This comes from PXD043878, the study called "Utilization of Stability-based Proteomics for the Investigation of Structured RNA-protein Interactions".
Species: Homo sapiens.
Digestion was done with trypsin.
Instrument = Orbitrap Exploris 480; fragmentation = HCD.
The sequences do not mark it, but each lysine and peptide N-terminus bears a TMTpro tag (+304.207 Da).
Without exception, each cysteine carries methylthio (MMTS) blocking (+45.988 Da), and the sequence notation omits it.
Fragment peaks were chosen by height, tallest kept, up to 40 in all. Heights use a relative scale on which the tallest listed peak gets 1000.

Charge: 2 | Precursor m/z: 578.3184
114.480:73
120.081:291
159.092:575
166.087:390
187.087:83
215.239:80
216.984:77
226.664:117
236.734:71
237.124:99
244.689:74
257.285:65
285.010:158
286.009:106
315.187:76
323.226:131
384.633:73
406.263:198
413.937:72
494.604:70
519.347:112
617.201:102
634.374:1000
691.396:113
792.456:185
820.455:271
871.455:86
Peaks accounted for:
b3: 634.374
imm W: 159.092
y1: 166.087
imm F: 120.081
b4: 820.455
b1: 406.263
a4: 792.456
b2: 519.347
y2: 237.124
Assignment: TIDWVAF
Confidence: 99%
Modified residues: only the fixed ones
Chemical formula: C50[13C]7H83N9[15N]2O14
Calculated monoisotopic mass: 1154.6297 Da
Error: -6.4 ppm
Bond coverage: 6 of 6
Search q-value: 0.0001
Species: Homo sapiens
Order not fixed by the main ion series: none